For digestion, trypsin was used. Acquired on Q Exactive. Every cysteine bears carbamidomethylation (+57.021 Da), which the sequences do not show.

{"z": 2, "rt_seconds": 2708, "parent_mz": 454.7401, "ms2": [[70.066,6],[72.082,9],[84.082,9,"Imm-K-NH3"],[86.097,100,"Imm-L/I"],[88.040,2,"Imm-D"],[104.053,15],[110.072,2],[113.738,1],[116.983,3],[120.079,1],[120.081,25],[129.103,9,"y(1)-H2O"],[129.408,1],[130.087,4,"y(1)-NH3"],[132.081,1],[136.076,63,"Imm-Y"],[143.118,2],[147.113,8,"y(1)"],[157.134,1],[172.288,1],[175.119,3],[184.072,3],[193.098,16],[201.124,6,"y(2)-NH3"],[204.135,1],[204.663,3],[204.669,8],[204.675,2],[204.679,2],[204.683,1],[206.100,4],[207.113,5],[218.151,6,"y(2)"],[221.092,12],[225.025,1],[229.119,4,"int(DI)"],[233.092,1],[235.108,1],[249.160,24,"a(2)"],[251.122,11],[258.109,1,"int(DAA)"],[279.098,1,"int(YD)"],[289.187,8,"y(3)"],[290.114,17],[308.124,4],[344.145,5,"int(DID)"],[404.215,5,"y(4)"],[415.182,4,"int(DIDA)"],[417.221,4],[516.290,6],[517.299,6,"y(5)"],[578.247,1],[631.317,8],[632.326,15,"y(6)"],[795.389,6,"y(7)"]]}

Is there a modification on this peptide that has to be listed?
Modifications to report: none.

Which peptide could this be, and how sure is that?
* LYDIDAAK - very strong, 99%

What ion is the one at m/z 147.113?
m/z 147.113, ion y(1), the last residue (K), charge 1+.

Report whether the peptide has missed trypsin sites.
None.